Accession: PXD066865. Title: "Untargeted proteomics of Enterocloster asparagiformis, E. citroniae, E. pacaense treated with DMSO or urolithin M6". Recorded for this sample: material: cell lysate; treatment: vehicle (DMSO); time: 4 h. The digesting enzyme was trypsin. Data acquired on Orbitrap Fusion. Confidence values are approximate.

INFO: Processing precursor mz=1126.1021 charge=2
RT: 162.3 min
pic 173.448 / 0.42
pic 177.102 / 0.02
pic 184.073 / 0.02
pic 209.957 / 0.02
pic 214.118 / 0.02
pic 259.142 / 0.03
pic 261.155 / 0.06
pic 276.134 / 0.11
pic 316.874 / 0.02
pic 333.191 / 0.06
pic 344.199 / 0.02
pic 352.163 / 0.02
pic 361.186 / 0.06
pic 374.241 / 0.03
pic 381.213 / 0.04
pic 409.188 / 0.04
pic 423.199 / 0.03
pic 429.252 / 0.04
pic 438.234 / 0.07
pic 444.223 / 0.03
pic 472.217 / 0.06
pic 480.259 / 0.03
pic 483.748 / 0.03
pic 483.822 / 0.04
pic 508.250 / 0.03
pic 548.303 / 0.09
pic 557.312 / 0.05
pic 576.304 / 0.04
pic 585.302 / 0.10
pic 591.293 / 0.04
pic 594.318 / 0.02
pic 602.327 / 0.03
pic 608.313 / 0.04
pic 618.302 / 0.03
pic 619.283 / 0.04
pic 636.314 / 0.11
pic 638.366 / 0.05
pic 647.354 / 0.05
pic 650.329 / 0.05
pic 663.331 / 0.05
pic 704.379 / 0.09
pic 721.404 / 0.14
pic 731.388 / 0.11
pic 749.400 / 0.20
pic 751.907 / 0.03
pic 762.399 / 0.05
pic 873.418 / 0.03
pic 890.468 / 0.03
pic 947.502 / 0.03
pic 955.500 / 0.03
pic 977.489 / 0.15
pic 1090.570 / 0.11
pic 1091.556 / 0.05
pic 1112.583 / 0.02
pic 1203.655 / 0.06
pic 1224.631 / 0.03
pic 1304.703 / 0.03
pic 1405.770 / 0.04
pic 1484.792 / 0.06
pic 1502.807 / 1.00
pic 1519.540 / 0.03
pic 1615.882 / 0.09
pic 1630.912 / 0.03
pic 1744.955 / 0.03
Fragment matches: 1502.807 y15, 749.400 b7, 977.489 y10, 721.404 a7, 731.388 b7-18, 276.134 internal FQ, 1090.570 y11, 636.314 b6, 1615.882 y16, 548.303 y6, 361.186 b4, 333.191 a4, 1203.655 y12, 261.155 y3, 1484.792 y15-18, 663.331 y7, 762.399 y8, 619.283 b6-17, 508.250 b5, 1304.703 y13, 751.907 y15^2+, 480.259 a5, 602.327 y12^2+, 423.199 internal FFQ, 947.502 b9, 618.302 b6-18, 374.241 y4, 352.163 internal GFF, 214.118 b3
Top candidate: GVGFFQIPTTLLSQVDSSIGGK
P(correct): 0.99
Mods: none | Molecular formula: C102H163N25O32 | Calculated mass: 2250.1896 Da | Precursor mass error: +0.0 ppm | Backbone bonds with an ion: 14 of 21 | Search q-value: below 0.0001 | Neutral mass: 2250.190 Da | Order taken from the database: G1-G3, P8-T9, S13-Q14, G20-K22